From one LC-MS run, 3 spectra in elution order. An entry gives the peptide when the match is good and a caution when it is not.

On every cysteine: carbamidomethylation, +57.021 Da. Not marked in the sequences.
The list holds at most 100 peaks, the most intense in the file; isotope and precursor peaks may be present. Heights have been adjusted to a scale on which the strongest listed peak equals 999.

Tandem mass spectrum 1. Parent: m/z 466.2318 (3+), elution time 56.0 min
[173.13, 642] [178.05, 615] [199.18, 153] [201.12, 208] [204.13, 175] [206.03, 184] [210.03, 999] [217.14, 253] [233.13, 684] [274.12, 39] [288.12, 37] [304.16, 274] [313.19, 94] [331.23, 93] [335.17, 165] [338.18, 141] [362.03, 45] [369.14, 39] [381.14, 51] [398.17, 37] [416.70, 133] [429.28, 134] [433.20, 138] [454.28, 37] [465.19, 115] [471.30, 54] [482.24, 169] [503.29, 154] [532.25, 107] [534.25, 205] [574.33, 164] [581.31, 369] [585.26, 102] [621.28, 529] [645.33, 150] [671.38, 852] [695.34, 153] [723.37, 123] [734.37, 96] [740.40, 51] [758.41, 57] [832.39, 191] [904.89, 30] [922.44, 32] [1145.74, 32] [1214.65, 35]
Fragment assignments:
y2 304.16
y3 433.20
y4 534.25
y5 621.28
y6 734.37
Suggested sequence: VQGETFLSTEER with an M+1 precursor
Estimated confidence: 0.90
From protein: Alpha-2-macroglobulin (LOC106580921, A0A1S3NRT6) | Organism: Salmo salar

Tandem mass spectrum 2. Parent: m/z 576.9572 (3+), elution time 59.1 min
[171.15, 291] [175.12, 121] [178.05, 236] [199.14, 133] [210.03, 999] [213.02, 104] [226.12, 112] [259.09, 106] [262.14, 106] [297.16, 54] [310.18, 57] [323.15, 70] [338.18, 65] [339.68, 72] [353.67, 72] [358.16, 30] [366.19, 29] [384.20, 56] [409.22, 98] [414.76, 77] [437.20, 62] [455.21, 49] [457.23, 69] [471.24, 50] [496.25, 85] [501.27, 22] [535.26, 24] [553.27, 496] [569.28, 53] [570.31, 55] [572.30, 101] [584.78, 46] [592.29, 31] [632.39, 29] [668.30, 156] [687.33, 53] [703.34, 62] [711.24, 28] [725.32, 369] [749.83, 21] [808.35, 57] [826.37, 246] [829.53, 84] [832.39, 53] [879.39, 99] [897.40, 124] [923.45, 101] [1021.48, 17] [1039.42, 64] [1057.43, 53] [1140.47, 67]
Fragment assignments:
y2 262.14
y8 923.45
b3 323.15
b5 569.28
b6^2+ 353.67
b9 1021.48
b10^2+ 584.78
Suggested sequence: NAHVFHVTDFNAIDK with an M+1 precursor
Estimated confidence: 0.75

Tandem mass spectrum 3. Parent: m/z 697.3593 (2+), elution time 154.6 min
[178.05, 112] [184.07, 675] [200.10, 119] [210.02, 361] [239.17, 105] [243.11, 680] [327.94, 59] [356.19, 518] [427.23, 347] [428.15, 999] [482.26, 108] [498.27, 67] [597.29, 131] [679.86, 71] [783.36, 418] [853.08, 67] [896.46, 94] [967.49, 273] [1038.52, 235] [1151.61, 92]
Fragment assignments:
y4 482.26
y5 597.29
y6 783.36
y7 896.46
y8 967.49
y9 1038.52
y10 1151.61
b2 243.11
b3 356.19
b4 427.23
b5 498.27
Suggested sequence: [Carbamyl]-AQLAALWDSFTK
Estimated confidence: 0.90
Mass error: +0.2 ppm | From protein: Apolipoprotein A-IV (APOA4, B5XCQ3) | Organism: Salmo salar

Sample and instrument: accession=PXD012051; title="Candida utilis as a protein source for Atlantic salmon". The sample was sourced from Salmo salar. Experimental condition: material: blood plasma. The digesting enzyme was trypsin. Acquired on Q Exactive.